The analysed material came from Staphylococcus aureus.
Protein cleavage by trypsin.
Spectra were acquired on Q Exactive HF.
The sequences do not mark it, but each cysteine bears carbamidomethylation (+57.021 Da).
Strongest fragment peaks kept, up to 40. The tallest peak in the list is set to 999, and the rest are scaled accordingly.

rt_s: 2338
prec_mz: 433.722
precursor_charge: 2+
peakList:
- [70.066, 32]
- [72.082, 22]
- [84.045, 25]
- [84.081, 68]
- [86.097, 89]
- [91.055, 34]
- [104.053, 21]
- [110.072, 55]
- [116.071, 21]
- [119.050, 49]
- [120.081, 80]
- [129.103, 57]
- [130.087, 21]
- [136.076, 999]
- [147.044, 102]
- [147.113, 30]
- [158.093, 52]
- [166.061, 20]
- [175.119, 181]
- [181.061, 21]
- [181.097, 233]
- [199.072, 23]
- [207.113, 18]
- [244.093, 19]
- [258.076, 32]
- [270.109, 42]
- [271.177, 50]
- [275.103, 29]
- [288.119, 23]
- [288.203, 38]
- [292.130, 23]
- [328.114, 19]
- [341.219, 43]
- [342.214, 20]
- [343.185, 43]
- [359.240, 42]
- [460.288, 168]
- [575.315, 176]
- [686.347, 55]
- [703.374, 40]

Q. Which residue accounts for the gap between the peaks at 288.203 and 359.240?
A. The residue matching the gap of 71.037 is alanine (A), residue mass 71.037.

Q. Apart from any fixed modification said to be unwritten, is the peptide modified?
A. No, nothing to report.

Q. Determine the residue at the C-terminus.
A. The residue is arginine (R).

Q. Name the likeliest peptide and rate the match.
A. YQDTALR
Confidence: 0.99

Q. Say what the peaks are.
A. 84.05: immonium Q-NH3; 86.10: immonium L/I; 136.08: immonium Y; 158.09: y1-NH3; 175.12: y1; 244.09: int. QD; 270.11: int. DTA-H2O; 271.18: y2-NH3; 275.10: b2-NH3; 288.12: int. DTA; 288.20: y2; 292.13: b2; 342.21: y3-NH3; 343.19: y6-H2O 2+; 359.24: y3; 460.29: y4; 575.32: y5; 686.35: y6-NH3; 703.37: y6